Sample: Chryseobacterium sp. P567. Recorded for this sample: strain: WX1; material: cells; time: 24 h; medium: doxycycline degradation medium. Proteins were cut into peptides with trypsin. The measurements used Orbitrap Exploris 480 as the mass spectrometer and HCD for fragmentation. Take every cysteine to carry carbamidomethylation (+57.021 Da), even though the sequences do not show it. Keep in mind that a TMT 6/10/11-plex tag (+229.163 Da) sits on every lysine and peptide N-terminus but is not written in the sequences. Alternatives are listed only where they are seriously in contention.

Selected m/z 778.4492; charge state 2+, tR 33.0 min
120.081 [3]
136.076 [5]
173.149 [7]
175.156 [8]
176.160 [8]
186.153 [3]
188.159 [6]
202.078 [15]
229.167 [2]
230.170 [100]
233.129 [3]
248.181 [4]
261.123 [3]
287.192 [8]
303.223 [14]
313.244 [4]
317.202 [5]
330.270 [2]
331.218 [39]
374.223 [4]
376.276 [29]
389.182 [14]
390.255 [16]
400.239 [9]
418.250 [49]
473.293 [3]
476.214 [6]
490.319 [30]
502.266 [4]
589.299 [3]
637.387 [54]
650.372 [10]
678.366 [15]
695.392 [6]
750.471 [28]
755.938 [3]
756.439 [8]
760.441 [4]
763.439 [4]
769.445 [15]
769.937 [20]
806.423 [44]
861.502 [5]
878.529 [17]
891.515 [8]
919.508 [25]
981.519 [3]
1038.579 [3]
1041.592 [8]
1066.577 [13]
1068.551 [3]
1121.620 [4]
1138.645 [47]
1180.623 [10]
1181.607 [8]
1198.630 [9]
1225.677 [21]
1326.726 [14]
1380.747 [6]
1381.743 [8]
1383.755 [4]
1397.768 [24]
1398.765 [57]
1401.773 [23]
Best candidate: TSPYQIFNK
Probability correct: 99%
PTMs: only the fixed ones
Chemical formula: C67[13C]8H116N14[15N]2O19
Mass error: +1.7 ppm
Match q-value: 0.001
Source protein: Bifunctional metallophosphatase/5'-nucleotidase (EU348_14815, A0A411DPV0)
Location: 161-169
Neutral mass: 1554.884 Da
Order taken from the database: none
Annotation: F immonium 120.08, Y immonium 136.08, whole tag 230.17, int PY-CO 233.13, int PY 261.12, a1 303.22, b1 331.22, y1 376.28, int PYQ 389.18, a2 390.26, b2-H2O 400.24, b2 418.25, y2-NH3 473.29, int SPYQ 476.21, y2 490.32, int PYQI 502.27, y3 637.39, a4 650.37, b4 678.37, y4 750.47, prec-H2O^2+ 769.45, prec-NH3^2+ 769.94, b5 806.42, y5-NH3 861.50, y5 878.53, a6 891.52, b6 919.51, a7 1038.58, y6 1041.59, b7 1066.58, y7-NH3 1121.62, y7 1138.65, b8 1180.62, y8 1225.68